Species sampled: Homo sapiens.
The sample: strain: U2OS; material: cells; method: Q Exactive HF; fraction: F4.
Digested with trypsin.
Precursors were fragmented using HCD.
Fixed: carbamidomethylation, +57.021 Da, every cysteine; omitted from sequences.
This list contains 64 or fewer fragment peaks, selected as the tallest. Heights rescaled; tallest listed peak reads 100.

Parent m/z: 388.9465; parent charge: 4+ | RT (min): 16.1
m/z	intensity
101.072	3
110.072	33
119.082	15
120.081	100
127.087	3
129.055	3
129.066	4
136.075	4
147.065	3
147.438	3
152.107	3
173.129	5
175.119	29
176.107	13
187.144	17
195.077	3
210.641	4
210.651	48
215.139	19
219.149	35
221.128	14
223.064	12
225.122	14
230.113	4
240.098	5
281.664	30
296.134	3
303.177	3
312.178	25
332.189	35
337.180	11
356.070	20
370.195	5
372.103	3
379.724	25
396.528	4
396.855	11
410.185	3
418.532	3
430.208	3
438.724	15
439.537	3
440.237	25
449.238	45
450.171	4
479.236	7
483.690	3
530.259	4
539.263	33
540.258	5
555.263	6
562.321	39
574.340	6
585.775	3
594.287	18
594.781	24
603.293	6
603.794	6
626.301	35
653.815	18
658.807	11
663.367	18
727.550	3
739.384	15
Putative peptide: VFTQNSHLAN[+0.9840]HQR
Match probability: 99%
Close rivals: nothing close
Mods: deamidation on N10; Calculated monoisotopic mass: 1551.7542 Da; Error: +1.7 ppm; Stretches of unproven order: V1-F2, N5-S6
Assigned peaks:
Imm-Q	101.07
Imm-H	110.07
Imm-F	120.08
y1	175.12
a2	219.15
int(TQ)	230.11
y2	303.18
y6^2+	370.20
y7-NH3^2+	430.21
y7^2+	438.72
y3	440.24
y9-H2O^2+	530.26
y9^2+	539.26
y4	555.26
y10-H2O^2+	594.29
y10-NH3^2+	594.78
y10^2+	603.29
y10^2+ iso1	603.79
y5	626.30
y11^2+	653.82
y6	739.38